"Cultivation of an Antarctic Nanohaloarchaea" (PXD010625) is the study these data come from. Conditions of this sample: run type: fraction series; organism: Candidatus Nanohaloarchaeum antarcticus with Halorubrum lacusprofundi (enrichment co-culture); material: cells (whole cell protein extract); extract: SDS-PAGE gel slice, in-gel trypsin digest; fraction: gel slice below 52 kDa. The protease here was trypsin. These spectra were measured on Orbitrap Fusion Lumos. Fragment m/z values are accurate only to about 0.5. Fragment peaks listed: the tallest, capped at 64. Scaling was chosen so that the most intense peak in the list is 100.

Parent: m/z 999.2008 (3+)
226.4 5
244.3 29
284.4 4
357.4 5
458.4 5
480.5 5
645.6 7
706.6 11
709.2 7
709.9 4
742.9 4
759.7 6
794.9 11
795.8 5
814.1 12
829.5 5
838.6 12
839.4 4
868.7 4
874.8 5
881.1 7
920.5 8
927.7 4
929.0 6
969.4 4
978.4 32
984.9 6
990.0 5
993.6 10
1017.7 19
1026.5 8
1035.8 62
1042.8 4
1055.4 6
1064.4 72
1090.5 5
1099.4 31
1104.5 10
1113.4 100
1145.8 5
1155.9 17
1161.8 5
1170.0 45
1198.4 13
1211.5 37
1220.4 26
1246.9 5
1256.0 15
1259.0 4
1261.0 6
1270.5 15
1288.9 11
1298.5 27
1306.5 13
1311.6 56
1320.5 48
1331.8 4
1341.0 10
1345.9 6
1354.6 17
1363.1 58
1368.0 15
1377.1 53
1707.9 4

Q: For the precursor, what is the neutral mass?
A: 2994.581 Da; that is (m/z − 1.00728) times 3.

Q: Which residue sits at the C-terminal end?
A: K, that is, lysine.

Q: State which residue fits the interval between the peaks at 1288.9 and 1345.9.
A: Measured gap 57.0 versus residue mass 57.0: a match to glycine (G).

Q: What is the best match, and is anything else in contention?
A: RIPIPEPVDRDGATASYDDGVLTVTLPK (confidence 0.99)

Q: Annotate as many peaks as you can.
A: 226.4 y2-H2O; 244.3 y2; 357.4 y3; 458.4 y4; 480.5 b4; 706.6 b6; 709.2 b13²⁺; 759.7 b14²⁺; 794.9 b15²⁺; 814.1 b23³⁺; 838.6 b16²⁺; 920.5 b17²⁺; 927.7 y9; 990.0 y19²⁺; 993.6 p-H2O³⁺; 1017.7 b9; 1026.5 b19-H2O²⁺ or b19-NH3²⁺; 1042.8 y10; 1104.5 b21-H2O²⁺ or b21-NH3²⁺; 1113.4 b21²⁺; 1155.9 b10-H2O; 1170.0 b22²⁺; 1211.5 b23-H2O²⁺; 1220.4 b23²⁺; 1259.0 y24²⁺; 1288.9 b11; 1306.5 y25-H2O²⁺; 1311.6 b25-H2O²⁺; 1320.5 b25²⁺; 1345.9 b12; 1368.0 b26-H2O²⁺; 1377.1 b26²⁺; 1707.9 y17

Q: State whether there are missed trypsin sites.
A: It contains 2, located after R1 and R10.

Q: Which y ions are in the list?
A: y2, y3, y4, y9, y10, y17, y19 and y24.